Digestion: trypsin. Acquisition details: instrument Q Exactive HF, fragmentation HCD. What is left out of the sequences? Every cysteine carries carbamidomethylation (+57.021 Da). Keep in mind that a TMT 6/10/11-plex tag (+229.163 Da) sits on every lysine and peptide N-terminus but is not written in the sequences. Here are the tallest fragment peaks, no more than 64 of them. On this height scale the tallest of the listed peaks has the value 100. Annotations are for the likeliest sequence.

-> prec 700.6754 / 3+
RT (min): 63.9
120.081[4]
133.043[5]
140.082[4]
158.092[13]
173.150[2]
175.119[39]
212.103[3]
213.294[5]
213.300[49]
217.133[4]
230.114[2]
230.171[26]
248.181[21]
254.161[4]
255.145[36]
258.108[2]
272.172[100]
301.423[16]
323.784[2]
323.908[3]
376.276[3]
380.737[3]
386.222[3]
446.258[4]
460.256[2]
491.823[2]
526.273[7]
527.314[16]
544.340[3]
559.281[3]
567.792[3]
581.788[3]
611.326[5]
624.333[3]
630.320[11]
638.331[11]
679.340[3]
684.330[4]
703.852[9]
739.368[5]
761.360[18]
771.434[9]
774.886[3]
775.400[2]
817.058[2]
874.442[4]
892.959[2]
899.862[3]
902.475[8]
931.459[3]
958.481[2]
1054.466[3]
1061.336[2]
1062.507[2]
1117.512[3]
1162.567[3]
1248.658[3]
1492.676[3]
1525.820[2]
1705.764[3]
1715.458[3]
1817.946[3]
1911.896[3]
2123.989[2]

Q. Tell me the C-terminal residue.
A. Arginine, written R.

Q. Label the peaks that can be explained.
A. 175.119 is y1 +R | 272.172 is y2 +P | 559.281 is y5 +ASE | 630.320 is y6 +A | 761.360 is y7 +M | 874.442 is y8 +I | 544.340 is b3 +TGR | 460.256 is b6 2+ +PFM | 158.092 is y1-NH3 | 254.161 is y2-H2O | 255.145 is y2-NH3 | 1117.512 is y10-CH4SO | 1492.676 is y13-CH4SO | 527.314 is b3-NH3 | 771.434 is b5-NH3 | 386.222 is b5-NH3 2+ | 902.475 is b6-NH3 | 1062.507 is b7-NH3 | 1162.567 is b8-CH4SO | 679.340 is precursor-CH4SO 3+ | 212.103 is internal-AAS-H2O | 230.114 is internal-AAS | 120.081 is imm. F | 133.043 is imm. C(cam) | 230.171 is intact tag

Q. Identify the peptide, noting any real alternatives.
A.
1. TGRPFMCM(+15.99)IMAASEPR 99%

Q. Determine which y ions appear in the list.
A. y1, y2, y5, y6, y7 and y8.

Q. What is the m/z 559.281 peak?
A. The ion at m/z 559.281 is y5, corresponding to the last 5 residues (ASEPR), charge 1+.